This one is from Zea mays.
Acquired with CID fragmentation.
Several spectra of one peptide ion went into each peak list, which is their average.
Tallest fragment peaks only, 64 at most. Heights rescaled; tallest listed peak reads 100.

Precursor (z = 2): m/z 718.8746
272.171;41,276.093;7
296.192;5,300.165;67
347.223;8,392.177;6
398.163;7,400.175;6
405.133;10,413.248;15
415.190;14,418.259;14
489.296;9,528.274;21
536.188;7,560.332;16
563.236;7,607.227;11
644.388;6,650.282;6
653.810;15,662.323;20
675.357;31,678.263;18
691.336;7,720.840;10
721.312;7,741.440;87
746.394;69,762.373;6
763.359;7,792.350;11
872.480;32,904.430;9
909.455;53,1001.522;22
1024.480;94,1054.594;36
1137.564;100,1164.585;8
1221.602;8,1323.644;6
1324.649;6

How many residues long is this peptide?
It contains 13 residues.

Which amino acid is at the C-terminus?
Lysine [K].

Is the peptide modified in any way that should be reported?
No, none.

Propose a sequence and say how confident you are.
1. IWLDYADAAAISK, 0.99

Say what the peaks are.
272.171	a2
300.165	b2
347.223	y3
392.177	int LDY
413.248	b3
415.190	int WLD
418.259	y4
489.296	y5
528.274	b4
560.332	y6
653.810	y12-NH3++
662.323	y12++
675.357	y7
691.336	b5
746.394	y8
762.373	b6
909.455	y9
1024.480	y10
1137.564	y11
1323.644	y12
1324.649	y12 13C

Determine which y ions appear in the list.
y3, y4, y5, y6, y7, y8, y9, y10, y11 and y12.